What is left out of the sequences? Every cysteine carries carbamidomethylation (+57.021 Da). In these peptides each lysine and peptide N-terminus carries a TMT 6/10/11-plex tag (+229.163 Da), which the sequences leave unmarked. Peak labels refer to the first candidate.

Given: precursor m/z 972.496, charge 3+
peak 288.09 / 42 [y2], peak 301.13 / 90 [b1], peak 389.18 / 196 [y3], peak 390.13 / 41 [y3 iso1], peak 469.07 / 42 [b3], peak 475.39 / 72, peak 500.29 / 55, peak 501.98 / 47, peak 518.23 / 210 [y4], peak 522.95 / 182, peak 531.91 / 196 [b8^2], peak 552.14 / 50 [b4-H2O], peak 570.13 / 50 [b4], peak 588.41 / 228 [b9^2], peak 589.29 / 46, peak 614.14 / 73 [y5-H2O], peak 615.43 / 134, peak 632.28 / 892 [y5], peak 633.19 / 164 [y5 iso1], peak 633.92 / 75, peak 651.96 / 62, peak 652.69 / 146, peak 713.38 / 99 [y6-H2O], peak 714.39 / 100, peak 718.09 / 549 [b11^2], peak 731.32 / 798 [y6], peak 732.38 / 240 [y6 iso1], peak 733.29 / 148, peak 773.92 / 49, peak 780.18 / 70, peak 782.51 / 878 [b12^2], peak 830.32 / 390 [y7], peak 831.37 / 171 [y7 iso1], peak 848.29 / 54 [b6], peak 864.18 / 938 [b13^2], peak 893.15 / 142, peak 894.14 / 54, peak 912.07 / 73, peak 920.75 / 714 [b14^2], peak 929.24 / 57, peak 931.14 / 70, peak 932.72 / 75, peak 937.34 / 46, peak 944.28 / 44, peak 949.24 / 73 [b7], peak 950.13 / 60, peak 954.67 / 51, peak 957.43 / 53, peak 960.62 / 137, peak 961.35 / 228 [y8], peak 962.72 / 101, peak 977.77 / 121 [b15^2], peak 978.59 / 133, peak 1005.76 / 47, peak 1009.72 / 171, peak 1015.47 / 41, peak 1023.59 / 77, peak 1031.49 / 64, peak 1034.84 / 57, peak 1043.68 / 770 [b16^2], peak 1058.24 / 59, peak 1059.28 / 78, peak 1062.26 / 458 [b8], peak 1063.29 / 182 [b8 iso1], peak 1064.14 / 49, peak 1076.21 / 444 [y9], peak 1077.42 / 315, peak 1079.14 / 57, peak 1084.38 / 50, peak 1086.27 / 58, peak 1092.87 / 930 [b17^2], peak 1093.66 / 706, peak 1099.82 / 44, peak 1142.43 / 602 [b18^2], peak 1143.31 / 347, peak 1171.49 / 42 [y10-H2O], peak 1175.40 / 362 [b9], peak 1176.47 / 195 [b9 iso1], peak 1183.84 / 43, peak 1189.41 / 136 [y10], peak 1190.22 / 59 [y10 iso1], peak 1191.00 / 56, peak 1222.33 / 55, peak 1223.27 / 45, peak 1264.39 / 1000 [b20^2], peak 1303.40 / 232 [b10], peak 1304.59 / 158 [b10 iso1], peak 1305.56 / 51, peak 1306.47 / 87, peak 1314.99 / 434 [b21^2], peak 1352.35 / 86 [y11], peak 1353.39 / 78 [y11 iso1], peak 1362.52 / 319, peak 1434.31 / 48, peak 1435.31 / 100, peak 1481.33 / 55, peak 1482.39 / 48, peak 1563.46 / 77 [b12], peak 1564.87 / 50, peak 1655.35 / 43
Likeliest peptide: APATYDTLLQMEYLDMVVNETLR
How sure: 99%
Monoisotopic mass: 2914.4659 Da | From protein: Cytochrome P450 3A13 (Cyp3a13, Q64464) | Organism: Mus musculus | Measured neutral mass: 2914.466 Da

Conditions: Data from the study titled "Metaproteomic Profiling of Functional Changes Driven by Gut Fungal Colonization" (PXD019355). The sample comes from Mus musculus. Conditions of this sample: material: jejunal tissue. Digested with trypsin. How were the spectra acquired? On Orbitrap Fusion Lumos, using CID. The fragment scans are low resolution (about ±0.5 m/z).